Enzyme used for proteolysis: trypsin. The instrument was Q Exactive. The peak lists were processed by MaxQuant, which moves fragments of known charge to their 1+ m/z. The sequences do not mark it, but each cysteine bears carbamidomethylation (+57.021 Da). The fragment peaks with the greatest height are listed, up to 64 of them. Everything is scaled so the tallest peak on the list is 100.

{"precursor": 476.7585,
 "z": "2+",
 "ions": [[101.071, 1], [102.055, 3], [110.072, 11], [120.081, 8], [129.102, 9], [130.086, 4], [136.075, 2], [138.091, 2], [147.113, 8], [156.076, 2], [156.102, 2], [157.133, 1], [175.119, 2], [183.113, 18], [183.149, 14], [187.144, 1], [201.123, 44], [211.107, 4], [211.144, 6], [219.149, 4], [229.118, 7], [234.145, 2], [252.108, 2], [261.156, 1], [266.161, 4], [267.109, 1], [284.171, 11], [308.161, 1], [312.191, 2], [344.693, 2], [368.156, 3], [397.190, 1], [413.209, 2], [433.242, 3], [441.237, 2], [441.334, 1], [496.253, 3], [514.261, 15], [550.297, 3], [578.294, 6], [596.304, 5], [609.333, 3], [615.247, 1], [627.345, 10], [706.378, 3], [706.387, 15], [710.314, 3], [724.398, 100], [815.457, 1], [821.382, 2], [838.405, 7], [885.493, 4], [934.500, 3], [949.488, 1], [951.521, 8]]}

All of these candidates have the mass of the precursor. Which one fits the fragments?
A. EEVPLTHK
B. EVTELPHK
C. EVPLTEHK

C, i.e. EVPLTEHK. Counting the matched b and y ions gives 2 for A, 4 for B and 7 for C.

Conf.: high, 99%
Labelled peaks: a(1) = 102.055; imm(H) = 110.072; y(1)-H2O = 129.102; y(1)-NH3 = 130.086; y(1) = 147.113; internal PL-CO = 183.149; a(2) = 201.123; b(2)-H2O = 211.107; internal PL = 211.144; b(2) = 229.118; y(2)-H2O = 266.161; internal EH = 267.109; y(2) = 284.171; b(3)-H2O = 308.161; internal PLT = 312.191; internal TEH = 368.156; y(3) = 413.209; internal PLTE = 441.237; y(4)-H2O = 496.253; y(4) = 514.261; internal PLTEH = 578.294; y(5)-H2O = 609.333; y(5) = 627.345; y(6)-H2O = 706.387; y(6) = 724.398